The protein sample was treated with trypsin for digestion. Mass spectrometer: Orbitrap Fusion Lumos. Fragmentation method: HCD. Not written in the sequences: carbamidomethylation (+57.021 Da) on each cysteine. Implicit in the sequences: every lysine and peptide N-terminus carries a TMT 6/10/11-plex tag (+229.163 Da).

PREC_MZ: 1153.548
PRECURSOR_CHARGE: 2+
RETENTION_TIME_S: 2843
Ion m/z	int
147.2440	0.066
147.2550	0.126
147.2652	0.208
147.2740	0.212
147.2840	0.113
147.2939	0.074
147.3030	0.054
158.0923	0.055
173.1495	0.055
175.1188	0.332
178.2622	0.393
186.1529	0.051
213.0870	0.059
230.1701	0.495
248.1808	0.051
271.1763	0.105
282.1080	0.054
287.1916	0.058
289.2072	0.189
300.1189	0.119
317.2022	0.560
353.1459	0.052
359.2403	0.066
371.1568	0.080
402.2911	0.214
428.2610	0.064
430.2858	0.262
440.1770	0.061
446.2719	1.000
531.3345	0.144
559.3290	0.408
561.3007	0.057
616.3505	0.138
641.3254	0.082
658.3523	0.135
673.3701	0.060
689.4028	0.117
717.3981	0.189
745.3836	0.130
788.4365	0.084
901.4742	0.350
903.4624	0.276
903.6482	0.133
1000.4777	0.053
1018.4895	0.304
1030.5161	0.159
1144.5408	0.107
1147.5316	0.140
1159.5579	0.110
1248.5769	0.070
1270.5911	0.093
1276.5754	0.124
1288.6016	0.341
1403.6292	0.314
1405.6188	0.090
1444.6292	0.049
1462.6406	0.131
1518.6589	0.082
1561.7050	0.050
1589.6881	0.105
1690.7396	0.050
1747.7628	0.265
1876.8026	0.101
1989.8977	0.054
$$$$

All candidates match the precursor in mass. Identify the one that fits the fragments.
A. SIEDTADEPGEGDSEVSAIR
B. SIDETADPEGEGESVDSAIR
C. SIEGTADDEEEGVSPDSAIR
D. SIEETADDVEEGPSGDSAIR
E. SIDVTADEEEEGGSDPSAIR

C, namely SIEGTADDEEEGVSPDSAIR.

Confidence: 99%
Peak assignments: y1 (175.1188), y3 (359.2403), y4 (446.2719), y5 (561.3007), y6 (658.3523), y7 (745.3836), y9 (901.4742), y10 (1030.5161), y11 (1159.5579), y12 (1288.6016), y13 (1403.6292), y14 (1518.6589), y15 (1589.6881), y16 (1690.7396), y17 (1747.7628), y18 (1876.8026), y19 (1989.8977), b1 (317.2022), b2 (430.2858), b3 (559.3290), b4 (616.3505), b5 (717.3981), b6 (788.4365), b7 (903.4624), b8 (1018.4895), b9 (1147.5316), b10 (1276.5754), b11 (1405.6188), b12 (1462.6406), b13 (1561.7050), y1-NH3 (158.0923), y2-NH3 (271.1763), y4-H2O (428.2610), y6-NH3 (641.3254), y12-H2O (1270.5911), b8-H2O (1000.4777), b12-H2O (1444.6292), a1 (289.2072), a2 (402.2911), a3 (531.3345), a5 (689.4028), a10 (1248.5769), parent-H2O++ (1144.5408), int. PD (213.0870), int. SPD-H2O (282.1080), int. SPD (300.1189), int. PDSA (371.1568), whole tag (230.1701)